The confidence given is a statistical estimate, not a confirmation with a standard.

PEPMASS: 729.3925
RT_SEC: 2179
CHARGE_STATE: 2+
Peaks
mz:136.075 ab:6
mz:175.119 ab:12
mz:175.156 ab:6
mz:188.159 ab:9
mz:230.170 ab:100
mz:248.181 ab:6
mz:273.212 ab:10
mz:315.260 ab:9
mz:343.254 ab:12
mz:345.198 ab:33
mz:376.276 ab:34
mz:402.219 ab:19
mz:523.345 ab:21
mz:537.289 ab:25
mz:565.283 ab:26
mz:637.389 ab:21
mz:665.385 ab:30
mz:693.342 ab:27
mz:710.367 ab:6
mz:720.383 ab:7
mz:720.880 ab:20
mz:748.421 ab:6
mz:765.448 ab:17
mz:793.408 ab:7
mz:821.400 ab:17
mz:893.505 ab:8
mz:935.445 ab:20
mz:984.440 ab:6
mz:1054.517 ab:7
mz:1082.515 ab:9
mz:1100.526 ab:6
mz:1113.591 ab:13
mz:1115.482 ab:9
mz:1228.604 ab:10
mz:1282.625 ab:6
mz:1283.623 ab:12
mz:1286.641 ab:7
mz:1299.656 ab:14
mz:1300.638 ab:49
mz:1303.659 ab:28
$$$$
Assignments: 376.276 y1, 523.345 y2, 637.389 y3, 765.448 y4, 893.505 y5, 1113.591 y7, 345.198 b1, 402.219 b2, 565.283 b3, 693.342 b4, 821.400 b5, 935.445 b6, 1082.515 b7, 748.421 y4-NH3, 537.289 a3, 793.408 a5, 1054.517 a7, 720.383 precursor-H2O^2+, 720.880 precursor-NH3^2+, 136.075 Imm-Y, 230.170 tag ion
Interpretation: (tmt)-DGYQQNFK(tmt) 99%
Theoretical neutral mass: 1456.7716 Da; Intensity explained: 64%; Bond coverage: 7 of 7; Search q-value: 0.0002; Measured neutral mass: 1456.770 Da; Residues whose order the peaks leave open: none

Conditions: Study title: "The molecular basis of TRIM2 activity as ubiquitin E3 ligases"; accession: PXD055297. Organisms in this study: Homo sapiens and Mus musculus. Recorded for this sample: method: TMT isobaric labelling, high pH reversed-phase fractionation, nanoLC-MS/MS DDA; fraction: fraction 10. The enzyme used for digestion was trypsin. Note that fragmentation was by HCD.